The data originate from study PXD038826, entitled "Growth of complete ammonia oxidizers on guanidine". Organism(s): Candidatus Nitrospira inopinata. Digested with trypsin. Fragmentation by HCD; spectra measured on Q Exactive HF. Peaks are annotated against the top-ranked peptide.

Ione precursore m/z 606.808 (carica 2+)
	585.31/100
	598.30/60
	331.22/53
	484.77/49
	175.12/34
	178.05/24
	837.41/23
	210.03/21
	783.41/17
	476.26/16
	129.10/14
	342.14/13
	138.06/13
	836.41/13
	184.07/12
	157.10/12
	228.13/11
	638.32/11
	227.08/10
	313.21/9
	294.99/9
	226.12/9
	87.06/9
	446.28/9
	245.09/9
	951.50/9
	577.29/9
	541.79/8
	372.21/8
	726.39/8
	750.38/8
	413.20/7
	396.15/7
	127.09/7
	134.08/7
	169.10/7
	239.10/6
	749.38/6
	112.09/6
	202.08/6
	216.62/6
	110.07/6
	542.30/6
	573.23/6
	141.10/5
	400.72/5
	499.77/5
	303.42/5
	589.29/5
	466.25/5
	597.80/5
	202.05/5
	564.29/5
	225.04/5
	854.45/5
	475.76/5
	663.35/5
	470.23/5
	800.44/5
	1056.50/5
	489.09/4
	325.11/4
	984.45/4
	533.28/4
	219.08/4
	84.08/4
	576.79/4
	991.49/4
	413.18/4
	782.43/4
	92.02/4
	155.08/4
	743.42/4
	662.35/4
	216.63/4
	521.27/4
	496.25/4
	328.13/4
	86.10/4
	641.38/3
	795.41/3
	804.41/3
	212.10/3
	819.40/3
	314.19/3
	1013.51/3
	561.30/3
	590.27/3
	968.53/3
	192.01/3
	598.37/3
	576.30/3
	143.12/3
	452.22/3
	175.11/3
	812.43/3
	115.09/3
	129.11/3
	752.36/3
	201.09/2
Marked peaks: 175.12 -> y1 +R | 331.22 -> y2 +R | 743.42 -> y6 | 372.21 -> y6++ | 800.44 -> y7 +G | 400.72 -> y7++ | 968.53 -> y9 +PA | 484.77 -> y9++ | 541.79 -> y10++ +N | 245.09 -> b2 +[+43.0058]-SN | 342.14 -> b3 +P | 413.18 -> b4 +A | 313.21 -> y2-H2O | 314.19 -> y2-NH3 | 542.30 -> y4-NH3 | 726.39 -> y6-NH3 | 782.43 -> y7-H2O | 783.41 -> y7-NH3 | 854.45 -> y8-NH3 | 951.50 -> y9-NH3 | 475.76 -> y9-H2O++ | 476.26 -> y9-NH3++ | 533.28 -> y10-NH3++ | 227.08 -> b2-H2O | 325.11 -> b3-NH3 | 396.15 -> b4-NH3 | 597.80 -> precursor-H2O++ | 598.30 -> precursor-NH3++ | 226.12 -> int. PAG | 413.20 -> int. PSID | 86.10 -> imm. L/I | 87.06 -> imm. N | 112.09 -> imm. R-NH3 | 129.11 -> imm. R
Rank 1: [+43.0058]-SNPAGPSIDRR
Est. probability: 0.85
Also possible: none found
Modified residues: carbamylation on the N-terminus
Calculated mass: 1211.6007 Da
Explained intensity: 45%
Bond coverage: 7 of 10
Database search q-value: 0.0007
Protein match: Putative Type IV pili biogenesis protein PilQ (NITINOP_1772, A0A0S4KWF1)
Protein's organism: Candidatus Nitrospira
Precursor neutral mass: 1211.601 Da